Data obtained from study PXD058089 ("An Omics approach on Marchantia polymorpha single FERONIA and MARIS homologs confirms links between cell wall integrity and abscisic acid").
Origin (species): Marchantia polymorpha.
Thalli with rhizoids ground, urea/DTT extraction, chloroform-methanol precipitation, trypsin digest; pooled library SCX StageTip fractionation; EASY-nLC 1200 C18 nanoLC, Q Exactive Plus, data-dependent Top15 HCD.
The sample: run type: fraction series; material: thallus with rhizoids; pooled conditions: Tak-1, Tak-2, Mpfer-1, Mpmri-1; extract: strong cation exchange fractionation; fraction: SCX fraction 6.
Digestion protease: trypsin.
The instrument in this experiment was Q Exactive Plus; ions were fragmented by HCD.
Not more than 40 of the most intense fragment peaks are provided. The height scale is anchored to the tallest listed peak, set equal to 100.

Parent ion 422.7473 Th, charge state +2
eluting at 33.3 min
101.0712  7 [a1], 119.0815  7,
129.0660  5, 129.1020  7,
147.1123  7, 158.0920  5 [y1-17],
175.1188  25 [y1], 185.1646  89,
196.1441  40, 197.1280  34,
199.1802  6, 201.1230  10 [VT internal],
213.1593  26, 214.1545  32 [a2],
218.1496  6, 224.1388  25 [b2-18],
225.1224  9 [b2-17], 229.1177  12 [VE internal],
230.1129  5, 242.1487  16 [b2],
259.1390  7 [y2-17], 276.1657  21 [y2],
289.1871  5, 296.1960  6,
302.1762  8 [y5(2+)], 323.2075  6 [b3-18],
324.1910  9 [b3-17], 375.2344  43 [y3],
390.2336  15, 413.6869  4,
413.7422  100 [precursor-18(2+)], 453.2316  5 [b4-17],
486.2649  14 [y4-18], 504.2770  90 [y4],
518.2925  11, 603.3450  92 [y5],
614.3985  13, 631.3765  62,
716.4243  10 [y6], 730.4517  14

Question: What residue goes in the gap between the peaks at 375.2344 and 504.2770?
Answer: The match is glutamate (E): gap 129.0426, residue mass 129.0426.

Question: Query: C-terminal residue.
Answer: Arginine, symbol R.

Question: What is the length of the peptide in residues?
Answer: Residue count: 7.

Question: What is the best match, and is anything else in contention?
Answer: QLVEVTR, 99%
Apparently also in the isolation window: LVLQTAAK (2+), giving y1 147.1123, b2 213.1593, y2 218.1496, y3 289.1871, y4 390.2336, y5 518.2925, y6 631.3765